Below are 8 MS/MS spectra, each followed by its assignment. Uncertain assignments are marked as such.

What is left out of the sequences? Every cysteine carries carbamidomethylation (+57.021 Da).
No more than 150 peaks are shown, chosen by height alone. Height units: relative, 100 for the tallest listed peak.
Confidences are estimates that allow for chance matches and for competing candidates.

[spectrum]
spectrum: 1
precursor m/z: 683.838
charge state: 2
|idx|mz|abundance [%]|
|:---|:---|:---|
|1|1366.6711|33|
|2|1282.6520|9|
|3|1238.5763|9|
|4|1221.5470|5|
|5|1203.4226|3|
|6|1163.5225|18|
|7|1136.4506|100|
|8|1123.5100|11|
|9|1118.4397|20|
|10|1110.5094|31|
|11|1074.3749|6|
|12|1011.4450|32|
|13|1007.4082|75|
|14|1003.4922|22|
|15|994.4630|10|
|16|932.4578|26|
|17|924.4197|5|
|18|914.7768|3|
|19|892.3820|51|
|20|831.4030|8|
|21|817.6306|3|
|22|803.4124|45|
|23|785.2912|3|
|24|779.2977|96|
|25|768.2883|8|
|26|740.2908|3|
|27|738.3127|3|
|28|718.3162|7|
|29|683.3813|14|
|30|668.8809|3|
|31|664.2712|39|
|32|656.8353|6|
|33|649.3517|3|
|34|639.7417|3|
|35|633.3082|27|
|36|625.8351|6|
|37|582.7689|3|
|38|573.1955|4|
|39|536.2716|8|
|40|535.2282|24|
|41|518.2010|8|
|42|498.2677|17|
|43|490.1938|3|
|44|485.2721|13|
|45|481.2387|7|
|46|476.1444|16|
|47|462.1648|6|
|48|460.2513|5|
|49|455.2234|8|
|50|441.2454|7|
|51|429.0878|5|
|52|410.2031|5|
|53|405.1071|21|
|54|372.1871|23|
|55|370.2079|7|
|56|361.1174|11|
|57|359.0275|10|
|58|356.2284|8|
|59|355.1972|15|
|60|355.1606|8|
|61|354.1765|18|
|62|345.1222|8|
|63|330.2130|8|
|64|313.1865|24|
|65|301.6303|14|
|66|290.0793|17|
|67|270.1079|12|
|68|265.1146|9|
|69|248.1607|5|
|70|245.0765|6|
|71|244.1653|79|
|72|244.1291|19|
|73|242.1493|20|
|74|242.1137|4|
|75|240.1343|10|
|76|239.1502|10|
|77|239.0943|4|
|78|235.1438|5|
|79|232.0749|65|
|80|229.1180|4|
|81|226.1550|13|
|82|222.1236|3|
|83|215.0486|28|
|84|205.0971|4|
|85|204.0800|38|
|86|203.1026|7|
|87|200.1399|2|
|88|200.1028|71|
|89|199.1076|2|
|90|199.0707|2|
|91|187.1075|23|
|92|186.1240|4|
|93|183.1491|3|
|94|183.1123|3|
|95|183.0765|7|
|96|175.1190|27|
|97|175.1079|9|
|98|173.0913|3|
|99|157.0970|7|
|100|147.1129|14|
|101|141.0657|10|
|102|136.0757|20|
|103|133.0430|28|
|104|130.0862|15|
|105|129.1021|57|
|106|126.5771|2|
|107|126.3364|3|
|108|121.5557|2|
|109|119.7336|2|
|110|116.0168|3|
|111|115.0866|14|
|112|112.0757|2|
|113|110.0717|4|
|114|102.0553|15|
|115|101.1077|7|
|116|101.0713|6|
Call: KQVSCDIYEPK - confident
Assignments: [(101.07, "Q immonium"), (101.11, "a1"), (102.06, "E immonium"), (129.10, "y1-H2O"), (130.09, "y1-NH3"), (133.04, "C(cam) immonium"), (136.08, "Y immonium"), (147.11, "y1"), (226.16, "y2-H2O"), (239.15, "b2-H2O"), (240.13, "b2-NH3"), (244.17, "y2"), (355.20, "y3-H2O"), (356.23, "b3"), (536.27, "y4"), (649.35, "y5"), (718.32, "b6"), (803.41, "a7"), (831.40, "b7"), (924.42, "y7"), (994.46, "b8"), (1011.45, "y8"), (1110.51, "y9"), (1123.51, "b9"), (1221.55, "y10-NH3"), (1238.58, "y10"), (1366.67, "prec")]

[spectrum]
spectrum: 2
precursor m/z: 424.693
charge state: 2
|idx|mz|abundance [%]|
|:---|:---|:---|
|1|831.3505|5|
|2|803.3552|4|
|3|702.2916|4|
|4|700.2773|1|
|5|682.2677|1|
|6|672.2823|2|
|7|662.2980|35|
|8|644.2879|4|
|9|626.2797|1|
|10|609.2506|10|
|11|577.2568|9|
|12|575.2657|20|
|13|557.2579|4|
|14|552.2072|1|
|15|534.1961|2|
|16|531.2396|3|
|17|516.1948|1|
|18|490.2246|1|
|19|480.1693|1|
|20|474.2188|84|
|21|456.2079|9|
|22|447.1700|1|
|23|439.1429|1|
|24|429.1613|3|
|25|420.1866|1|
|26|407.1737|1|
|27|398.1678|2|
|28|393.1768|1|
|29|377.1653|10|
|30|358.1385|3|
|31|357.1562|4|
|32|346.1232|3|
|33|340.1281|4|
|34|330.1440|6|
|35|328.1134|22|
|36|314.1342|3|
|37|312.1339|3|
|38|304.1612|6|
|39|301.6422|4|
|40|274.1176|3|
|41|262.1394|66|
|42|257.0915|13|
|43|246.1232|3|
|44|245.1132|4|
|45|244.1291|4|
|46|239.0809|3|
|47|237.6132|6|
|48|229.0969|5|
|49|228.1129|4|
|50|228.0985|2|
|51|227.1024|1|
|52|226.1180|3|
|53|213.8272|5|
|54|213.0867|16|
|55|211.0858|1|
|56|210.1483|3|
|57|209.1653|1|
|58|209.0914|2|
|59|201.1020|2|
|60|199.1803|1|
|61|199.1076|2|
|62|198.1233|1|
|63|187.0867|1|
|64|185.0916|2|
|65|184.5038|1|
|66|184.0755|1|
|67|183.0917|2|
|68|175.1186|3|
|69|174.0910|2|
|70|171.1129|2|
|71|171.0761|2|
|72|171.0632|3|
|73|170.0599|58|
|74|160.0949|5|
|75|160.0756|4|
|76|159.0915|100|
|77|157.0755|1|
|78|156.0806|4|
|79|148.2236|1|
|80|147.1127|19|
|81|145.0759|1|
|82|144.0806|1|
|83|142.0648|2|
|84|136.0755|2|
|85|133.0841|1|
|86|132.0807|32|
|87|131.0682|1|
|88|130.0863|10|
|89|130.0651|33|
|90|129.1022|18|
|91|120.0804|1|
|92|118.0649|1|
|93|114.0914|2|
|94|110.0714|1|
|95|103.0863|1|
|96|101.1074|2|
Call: WSTPDDK - confident
Assignments: [(101.11, "K immonium"), (129.10, "y1-H2O"), (130.09, "y1-NH3"), (147.11, "y1"), (159.09, "W immonium"), (160.09, "W immonium isotope"), (171.11, "internal TP-CO"), (185.09, "internal PD-CO"), (199.11, "internal TP"), (213.09, "internal PD"), (229.10, "y4-NH3++"), (237.61, "y4++"), (244.13, "y2-H2O"), (245.11, "y2-NH3"), (246.12, "a2"), (262.14, "y2"), (274.12, "b2"), (314.13, "internal TPD"), (328.11, "internal PDD"), (357.16, "b3-H2O"), (377.17, "y3"), (429.16, "internal TPDD"), (456.21, "y4-H2O"), (474.22, "y4"), (557.26, "y5-H2O"), (575.27, "y5"), (644.29, "y6-H2O"), (662.30, "y6")]

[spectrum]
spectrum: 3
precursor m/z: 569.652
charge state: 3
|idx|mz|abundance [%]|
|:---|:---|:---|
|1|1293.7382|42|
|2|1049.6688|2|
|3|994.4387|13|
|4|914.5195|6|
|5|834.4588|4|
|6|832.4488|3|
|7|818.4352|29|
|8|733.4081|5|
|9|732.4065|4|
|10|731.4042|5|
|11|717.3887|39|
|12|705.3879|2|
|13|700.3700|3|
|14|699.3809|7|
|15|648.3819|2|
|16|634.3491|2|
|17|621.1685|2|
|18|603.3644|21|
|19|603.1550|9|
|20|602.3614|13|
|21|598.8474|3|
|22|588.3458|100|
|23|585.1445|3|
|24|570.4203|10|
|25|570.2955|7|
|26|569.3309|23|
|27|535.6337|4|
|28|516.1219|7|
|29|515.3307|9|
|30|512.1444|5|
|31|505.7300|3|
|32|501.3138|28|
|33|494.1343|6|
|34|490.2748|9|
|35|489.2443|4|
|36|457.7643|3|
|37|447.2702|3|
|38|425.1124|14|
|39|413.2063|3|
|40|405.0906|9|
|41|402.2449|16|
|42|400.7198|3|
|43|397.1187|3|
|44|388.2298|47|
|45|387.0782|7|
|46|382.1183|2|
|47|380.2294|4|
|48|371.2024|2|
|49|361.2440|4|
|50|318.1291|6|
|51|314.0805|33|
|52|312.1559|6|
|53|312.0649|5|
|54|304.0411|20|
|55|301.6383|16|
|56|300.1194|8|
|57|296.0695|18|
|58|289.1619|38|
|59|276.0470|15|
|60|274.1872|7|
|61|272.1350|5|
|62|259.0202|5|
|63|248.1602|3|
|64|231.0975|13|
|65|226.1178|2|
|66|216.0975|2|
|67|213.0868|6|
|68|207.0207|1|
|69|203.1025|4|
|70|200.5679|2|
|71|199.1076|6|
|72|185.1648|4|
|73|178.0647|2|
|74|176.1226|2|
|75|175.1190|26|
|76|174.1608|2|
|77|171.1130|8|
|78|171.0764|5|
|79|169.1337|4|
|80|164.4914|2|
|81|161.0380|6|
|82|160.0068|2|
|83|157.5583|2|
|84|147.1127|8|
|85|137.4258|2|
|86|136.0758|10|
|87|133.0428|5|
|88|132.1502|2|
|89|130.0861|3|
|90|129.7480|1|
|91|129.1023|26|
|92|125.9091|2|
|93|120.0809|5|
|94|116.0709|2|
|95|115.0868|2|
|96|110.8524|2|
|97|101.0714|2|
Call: TPVDPPGKPEVIDITK isolated at M+1 - likely
Assignments: [(116.07, "y2-NH3++"), (129.10, "y1-H2O"), (130.09, "y1-NH3"), (147.11, "y1"), (171.11, "a2"), (199.11, "b2"), (248.16, "y2"), (361.24, "y3"), (400.72, "y7-NH3++"), (413.21, "b4"), (457.76, "y8++"), (535.63, "y15+++"), (598.85, "y11++"), (914.52, "y8"), (1293.74, "y12")]

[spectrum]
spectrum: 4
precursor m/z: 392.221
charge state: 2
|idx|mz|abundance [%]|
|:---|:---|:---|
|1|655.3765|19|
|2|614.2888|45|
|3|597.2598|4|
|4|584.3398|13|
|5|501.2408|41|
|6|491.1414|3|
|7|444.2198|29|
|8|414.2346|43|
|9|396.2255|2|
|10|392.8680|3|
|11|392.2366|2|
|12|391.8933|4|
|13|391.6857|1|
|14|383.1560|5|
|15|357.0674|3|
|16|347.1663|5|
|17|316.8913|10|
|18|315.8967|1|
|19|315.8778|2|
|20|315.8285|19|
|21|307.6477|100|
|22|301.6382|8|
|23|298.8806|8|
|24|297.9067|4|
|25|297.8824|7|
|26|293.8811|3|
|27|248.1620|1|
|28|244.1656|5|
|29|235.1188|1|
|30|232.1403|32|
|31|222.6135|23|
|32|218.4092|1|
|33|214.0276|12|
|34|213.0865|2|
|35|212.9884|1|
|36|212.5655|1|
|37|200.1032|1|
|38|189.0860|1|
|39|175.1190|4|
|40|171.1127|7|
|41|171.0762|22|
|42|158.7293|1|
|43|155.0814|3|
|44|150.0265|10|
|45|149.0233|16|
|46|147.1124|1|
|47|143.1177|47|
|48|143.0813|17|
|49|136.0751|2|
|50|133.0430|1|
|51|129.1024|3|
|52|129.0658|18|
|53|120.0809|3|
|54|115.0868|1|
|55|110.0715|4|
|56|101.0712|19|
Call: GAAGIP[Oxidation]GPK - likely
Assignments: [(101.07, "a2"), (129.07, "b2"), (129.10, "y1-H2O"), (147.11, "y1"), (200.10, "b3"), (244.17, "y2"), (396.23, "y4-H2O"), (414.23, "y4"), (584.34, "y6"), (655.38, "y7")]

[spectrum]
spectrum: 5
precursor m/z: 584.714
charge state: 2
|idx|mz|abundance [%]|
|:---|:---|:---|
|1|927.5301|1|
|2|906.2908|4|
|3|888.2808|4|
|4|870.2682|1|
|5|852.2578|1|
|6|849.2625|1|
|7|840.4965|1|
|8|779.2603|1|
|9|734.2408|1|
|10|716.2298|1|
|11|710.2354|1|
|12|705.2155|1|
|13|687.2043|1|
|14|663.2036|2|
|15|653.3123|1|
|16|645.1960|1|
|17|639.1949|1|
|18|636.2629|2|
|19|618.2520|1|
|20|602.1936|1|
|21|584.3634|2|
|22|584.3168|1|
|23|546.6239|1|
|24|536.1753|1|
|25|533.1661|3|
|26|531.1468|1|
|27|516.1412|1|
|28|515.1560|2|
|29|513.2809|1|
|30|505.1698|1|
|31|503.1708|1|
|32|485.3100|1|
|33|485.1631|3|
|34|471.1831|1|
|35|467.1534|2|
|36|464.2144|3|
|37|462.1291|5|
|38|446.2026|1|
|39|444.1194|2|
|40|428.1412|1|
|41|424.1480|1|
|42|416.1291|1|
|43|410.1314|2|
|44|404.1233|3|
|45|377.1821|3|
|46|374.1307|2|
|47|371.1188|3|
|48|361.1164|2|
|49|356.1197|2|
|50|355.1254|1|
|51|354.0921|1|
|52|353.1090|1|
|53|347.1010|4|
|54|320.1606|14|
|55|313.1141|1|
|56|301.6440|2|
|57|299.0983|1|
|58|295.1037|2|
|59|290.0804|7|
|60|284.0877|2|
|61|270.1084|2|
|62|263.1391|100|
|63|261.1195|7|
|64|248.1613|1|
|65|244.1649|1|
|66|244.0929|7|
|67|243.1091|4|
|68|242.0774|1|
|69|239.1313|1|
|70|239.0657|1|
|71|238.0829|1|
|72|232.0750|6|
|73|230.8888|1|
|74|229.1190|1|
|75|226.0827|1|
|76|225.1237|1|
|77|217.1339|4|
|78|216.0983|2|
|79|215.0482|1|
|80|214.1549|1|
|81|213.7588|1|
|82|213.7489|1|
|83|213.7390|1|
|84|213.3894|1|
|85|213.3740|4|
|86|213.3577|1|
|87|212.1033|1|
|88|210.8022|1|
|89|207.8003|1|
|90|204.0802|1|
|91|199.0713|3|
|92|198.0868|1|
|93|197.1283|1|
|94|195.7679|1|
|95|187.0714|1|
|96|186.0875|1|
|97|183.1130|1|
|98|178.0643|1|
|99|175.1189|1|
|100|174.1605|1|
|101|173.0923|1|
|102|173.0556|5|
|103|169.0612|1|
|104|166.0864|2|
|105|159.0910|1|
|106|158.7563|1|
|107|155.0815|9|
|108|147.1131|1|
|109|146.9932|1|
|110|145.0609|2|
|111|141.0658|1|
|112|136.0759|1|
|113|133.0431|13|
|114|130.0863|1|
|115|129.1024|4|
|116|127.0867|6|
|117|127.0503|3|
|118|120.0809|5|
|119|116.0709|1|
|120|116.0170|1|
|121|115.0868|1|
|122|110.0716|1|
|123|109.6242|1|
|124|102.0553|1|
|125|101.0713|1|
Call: GDACEGDSGGPF - confident
Assignments: [(102.06, "E immonium"), (120.08, "F immonium"), (127.09, "internal GP-CO"), (133.04, "C(cam) immonium"), (145.06, "a2"), (155.08, "internal GP"), (166.09, "y1"), (173.06, "b2"), (187.07, "internal DA"), (204.08, "internal AC-CO"), (212.10, "internal GGP"), (216.10, "a3"), (226.08, "b3-H2O"), (232.08, "internal AC"), (244.09, "b3"), (263.14, "y2"), (290.08, "internal CE"), (320.16, "y3"), (347.10, "internal DAC"), (361.12, "internal ACE"), (377.18, "y4"), (404.12, "b4"), (446.20, "y5-H2O"), (462.13, "internal CEGD"), (464.21, "y5"), (505.17, "a5"), (515.16, "b5-H2O"), (533.17, "b5"), (618.25, "y7-H2O"), (636.26, "y7"), (687.20, "b7-H2O"), (705.22, "b7"), (849.26, "b9"), (888.28, "b10-H2O"), (906.29, "b10")]

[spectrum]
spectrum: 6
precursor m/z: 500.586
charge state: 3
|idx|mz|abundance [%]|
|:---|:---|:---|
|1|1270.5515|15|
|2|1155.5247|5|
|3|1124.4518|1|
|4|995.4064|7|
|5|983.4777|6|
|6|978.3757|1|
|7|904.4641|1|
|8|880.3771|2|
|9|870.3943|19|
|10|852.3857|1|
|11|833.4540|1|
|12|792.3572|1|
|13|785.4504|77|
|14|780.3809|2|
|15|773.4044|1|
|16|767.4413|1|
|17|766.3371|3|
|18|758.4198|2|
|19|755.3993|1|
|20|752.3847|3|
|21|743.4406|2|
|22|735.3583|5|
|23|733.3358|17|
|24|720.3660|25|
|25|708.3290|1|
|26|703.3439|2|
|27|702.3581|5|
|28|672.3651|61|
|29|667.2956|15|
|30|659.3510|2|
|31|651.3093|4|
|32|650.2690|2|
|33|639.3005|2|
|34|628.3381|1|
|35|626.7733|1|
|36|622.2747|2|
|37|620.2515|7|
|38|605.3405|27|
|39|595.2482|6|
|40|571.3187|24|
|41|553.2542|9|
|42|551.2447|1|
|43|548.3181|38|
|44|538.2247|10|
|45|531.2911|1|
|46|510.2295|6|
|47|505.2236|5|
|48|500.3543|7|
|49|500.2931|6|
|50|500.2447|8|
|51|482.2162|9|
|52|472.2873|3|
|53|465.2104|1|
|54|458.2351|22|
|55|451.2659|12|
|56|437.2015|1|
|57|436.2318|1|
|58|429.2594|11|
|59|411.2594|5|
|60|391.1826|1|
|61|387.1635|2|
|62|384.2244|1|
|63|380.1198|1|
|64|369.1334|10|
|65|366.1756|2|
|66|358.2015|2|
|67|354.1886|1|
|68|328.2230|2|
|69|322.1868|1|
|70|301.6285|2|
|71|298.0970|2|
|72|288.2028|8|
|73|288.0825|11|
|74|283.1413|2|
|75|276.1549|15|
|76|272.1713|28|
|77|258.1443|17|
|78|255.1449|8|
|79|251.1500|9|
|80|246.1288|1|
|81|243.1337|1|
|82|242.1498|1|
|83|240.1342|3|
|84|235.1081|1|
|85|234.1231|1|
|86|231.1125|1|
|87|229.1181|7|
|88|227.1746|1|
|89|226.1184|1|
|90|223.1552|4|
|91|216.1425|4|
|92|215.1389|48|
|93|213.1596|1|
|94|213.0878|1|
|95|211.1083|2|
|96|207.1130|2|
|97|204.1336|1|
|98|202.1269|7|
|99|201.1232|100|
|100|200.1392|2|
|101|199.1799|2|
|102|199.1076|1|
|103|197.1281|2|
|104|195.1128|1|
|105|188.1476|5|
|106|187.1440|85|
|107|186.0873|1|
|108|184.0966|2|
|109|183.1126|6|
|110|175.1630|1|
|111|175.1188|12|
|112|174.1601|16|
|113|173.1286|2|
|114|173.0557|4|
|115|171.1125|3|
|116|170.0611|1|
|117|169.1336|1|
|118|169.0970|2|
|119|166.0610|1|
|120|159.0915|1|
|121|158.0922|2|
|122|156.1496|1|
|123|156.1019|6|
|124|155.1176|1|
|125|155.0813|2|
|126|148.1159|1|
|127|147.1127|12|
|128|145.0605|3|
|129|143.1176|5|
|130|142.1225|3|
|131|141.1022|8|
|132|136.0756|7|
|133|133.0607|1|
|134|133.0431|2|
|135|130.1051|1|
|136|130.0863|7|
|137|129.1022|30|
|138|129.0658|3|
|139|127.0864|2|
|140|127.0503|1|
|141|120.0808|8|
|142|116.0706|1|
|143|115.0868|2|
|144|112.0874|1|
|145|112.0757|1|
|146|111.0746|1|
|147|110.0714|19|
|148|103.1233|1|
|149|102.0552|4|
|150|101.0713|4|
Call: ACHLANLN[Deamidated]GPYLR - probable
Assignments: [(110.07, "H immonium"), (111.07, "H immonium isotope"), (112.09, "R-NH3 immonium"), (133.04, "C(cam) immonium"), (136.08, "Y immonium"), (158.09, "y1-NH3"), (175.12, "y1"), (288.20, "y2"), (369.13, "b3"), (451.27, "y3"), (482.22, "b4"), (531.29, "y4-NH3"), (548.32, "y4"), (553.25, "b5"), (605.34, "y5"), (639.30, "a6"), (650.27, "b6-NH3"), (667.30, "b6"), (703.34, "y6-NH3"), (720.37, "y6"), (752.38, "a7"), (780.38, "b7"), (833.45, "y7")]

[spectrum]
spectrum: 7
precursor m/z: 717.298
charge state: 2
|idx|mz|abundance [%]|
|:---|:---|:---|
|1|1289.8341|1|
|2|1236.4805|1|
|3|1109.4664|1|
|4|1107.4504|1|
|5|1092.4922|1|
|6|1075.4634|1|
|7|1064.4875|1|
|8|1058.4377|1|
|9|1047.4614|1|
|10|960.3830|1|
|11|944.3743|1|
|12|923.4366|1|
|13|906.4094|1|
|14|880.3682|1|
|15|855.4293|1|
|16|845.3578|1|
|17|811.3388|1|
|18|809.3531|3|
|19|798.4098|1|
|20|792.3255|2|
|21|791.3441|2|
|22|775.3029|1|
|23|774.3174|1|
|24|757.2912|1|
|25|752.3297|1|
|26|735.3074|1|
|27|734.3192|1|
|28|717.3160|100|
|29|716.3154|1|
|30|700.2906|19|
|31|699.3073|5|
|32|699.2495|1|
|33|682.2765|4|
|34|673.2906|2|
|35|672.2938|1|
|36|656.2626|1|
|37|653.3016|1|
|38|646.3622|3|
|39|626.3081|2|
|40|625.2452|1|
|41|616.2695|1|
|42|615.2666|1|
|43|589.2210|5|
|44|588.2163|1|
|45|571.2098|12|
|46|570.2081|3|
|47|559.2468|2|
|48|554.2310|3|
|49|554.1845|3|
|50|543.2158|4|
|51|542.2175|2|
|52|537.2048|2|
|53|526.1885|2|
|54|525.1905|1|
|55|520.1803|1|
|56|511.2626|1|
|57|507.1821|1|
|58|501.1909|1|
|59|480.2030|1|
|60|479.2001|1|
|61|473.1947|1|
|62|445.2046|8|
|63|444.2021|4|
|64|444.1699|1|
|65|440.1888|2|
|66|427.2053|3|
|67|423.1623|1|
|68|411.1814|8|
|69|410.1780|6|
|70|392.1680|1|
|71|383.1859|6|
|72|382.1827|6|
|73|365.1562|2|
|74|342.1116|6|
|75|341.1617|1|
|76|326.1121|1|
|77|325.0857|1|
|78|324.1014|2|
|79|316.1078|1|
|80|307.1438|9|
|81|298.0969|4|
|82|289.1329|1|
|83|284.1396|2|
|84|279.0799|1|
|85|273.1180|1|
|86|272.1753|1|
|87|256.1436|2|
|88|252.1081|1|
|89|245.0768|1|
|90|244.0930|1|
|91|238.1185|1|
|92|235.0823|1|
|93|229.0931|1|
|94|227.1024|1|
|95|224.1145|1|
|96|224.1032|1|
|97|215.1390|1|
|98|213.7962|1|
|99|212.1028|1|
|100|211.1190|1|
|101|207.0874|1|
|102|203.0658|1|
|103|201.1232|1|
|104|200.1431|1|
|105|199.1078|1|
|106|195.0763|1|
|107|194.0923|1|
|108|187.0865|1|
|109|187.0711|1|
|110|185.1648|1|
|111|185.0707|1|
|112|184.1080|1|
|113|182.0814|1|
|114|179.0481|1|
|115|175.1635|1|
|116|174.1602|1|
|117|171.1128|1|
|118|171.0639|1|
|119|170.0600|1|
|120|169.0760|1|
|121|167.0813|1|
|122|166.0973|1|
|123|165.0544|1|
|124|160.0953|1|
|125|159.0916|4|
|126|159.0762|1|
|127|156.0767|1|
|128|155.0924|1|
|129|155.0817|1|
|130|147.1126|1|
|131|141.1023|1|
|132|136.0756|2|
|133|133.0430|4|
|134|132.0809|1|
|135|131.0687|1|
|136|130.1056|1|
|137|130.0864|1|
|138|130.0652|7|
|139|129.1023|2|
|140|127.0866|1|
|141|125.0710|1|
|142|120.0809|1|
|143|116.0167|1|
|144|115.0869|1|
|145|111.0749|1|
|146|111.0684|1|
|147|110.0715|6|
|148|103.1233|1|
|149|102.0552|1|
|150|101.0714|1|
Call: NPNNNPTGPWCY - confident
Assignments: [(133.04, "C(cam) immonium"), (136.08, "Y immonium"), (159.09, "W immonium"), (160.10, "W immonium isotope"), (182.08, "y1"), (184.11, "a2"), (194.09, "b2-H2O"), (195.08, "b2-NH3"), (212.10, "b2"), (324.10, "y2-H2O"), (342.11, "y2"), (423.16, "b4-NH3"), (440.19, "b4"), (537.20, "b5-NH3"), (554.23, "b5"), (625.25, "y4"), (734.32, "b7-H2O"), (735.31, "b7-NH3"), (752.33, "b7"), (791.34, "b8-H2O"), (792.33, "b8-NH3"), (809.35, "b8"), (880.37, "y7"), (906.41, "b9"), (1064.49, "a10"), (1075.46, "b10-NH3"), (1092.49, "b10")]

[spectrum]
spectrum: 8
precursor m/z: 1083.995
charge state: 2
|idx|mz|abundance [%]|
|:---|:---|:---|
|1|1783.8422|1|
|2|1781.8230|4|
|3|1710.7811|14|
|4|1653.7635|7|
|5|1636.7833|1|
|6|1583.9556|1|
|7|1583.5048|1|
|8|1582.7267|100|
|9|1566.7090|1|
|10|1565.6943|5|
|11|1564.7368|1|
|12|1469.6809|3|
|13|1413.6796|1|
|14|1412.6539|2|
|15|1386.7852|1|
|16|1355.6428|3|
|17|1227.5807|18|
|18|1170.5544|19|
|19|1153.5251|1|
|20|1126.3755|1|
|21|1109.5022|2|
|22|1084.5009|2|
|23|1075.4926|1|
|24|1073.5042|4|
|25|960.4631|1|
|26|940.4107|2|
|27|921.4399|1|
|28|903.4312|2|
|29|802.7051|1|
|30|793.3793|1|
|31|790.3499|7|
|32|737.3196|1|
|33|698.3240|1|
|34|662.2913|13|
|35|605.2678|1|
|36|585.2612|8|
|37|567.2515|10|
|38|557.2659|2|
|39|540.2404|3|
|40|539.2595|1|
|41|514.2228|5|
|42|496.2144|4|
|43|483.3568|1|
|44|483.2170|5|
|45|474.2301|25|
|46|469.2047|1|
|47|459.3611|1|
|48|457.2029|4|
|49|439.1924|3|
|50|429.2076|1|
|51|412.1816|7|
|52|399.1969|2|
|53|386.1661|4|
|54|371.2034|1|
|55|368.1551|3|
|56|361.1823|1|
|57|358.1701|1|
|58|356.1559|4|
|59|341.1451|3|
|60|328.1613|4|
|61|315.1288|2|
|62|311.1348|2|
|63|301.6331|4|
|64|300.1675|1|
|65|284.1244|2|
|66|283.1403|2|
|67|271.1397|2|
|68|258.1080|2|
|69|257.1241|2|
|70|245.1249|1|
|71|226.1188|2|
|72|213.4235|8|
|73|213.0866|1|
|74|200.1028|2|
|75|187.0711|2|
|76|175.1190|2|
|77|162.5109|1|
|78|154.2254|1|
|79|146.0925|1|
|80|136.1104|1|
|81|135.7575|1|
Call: GEAGAAGAP[Oxidation]GGQGPP[Oxidation]GLQGMP[Oxidation]GER - probable
Assignments: [(175.12, "y1"), (187.07, "b2"), (200.10, "internal AGA"), (257.12, "internal GAAG"), (258.11, "b3"), (271.14, "internal AGAA"), (283.14, "internal QGP"), (315.13, "b4"), (356.16, "internal P[Oxidation]GGQ"), (358.17, "a5"), (361.18, "y3"), (368.16, "b5-H2O"), (386.17, "b5"), (429.21, "a6"), (439.19, "b6-H2O"), (457.20, "b6"), (474.23, "y4"), (496.21, "b7-H2O"), (514.22, "b7"), (557.27, "a8"), (567.25, "b8-H2O"), (585.26, "b8"), (605.27, "y5"), (662.29, "y6"), (698.32, "y14-NH3++"), (737.32, "b10-H2O"), (790.35, "y7"), (903.43, "y8"), (940.41, "b12"), (960.46, "y9"), (1073.50, "y10"), (1153.53, "y11-NH3"), (1170.55, "y11"), (1227.58, "y12"), (1355.64, "y13"), (1412.65, "y14"), (1469.68, "y15"), (1565.69, "y16-NH3"), (1566.71, "y16-NH3 isotope"), (1582.73, "y16"), (1653.76, "y17"), (1710.78, "y18"), (1781.82, "y19")]

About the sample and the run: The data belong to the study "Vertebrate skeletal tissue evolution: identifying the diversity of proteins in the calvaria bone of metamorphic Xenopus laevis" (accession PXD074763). Sampled organism(s): Xenopus laevis. Stage NF60 calvaria cleaned with collagenase/trypsin and dried, chondroitinase-treated, then extracted sequentially with 4 M guanidine (E1) and 0.5 M EDTA (E2). SP3 cleanup and trypsin digestion, reversed-phase nanoLC on UltiMate 3000 with Q Exactive HF-X, HCD. Proteins were proteolysed with trypsin. Instrument used: Q Exactive HF-X. Fragment peaks have been charge-reduced to 1+ wherever their charge could be determined.